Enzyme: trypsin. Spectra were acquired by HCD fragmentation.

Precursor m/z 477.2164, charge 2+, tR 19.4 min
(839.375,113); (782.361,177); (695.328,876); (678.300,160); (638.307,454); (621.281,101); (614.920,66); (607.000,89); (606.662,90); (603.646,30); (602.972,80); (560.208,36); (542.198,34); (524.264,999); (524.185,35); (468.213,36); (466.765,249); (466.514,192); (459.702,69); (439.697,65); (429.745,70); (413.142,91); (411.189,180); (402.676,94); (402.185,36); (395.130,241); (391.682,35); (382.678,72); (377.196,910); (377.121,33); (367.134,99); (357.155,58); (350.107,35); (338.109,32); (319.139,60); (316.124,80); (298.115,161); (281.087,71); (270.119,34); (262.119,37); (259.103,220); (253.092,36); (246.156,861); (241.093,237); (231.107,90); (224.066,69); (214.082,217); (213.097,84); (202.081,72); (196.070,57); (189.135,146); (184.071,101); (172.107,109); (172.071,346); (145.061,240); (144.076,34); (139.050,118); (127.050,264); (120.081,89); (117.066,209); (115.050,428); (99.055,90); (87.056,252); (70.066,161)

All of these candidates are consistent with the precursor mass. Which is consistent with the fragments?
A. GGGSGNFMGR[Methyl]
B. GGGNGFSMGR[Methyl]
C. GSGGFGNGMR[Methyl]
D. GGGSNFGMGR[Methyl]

Answer A: GGGSGNFMGR[Methyl]. Totals of matched b and y ions: 13 for A, 8 for B, 6 for C and 10 for D.

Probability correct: 99%
Labelled peaks:
87.06: a2
115.05: b2
117.07: internal GS-CO
120.08: immonium F
127.05: internal GS-H2O
144.08: a3
145.06: internal GS
172.07: b3
172.11: y1-NH3
184.07: internal GGS-H2O
189.14: y1
202.08: internal GGS
231.11: a4
241.09: b4-H2O
246.16: y2
259.10: b4
262.12: internal NF
298.12: b5-H2O
316.12: b5
319.14: internal GNF
377.20: y3
382.68: y7-H2O++
391.68: y7++
411.19: y8-H2O++
413.14: b6-NH3
439.70: y9-H2O++
468.21: precursor-H2O++
524.26: y4
560.21: b7-NH3
621.28: y5-NH3
638.31: y5
678.30: y6-NH3
695.33: y6
782.36: y7
839.38: y8